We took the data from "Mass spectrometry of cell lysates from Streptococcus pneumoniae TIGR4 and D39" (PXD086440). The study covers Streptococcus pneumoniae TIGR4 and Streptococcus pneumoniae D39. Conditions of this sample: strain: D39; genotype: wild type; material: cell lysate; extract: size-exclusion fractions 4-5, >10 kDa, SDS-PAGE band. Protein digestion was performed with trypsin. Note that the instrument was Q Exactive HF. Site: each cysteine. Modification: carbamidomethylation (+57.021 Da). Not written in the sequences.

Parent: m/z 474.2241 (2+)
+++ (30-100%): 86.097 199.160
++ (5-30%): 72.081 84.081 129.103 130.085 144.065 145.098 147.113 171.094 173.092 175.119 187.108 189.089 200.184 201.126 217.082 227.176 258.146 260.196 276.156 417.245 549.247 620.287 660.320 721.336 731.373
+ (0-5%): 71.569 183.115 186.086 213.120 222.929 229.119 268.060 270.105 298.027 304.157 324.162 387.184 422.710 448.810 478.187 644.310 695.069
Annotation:
86.10: immonium L/I
175.12: y1
189.09: a2
217.08: b2
270.11: b3-H2O
304.16: y2
417.25: y3
660.32: y5
731.37: y6
Peptide candidates:
1. DTANELER | 98%
Chemical formula: C37H62N12O17
Monoisotopic mass: 946.4356 Da
Intensity explained: 35%
Taxon: Streptococcus pneumoniae
Measured neutral mass: 946.434 Da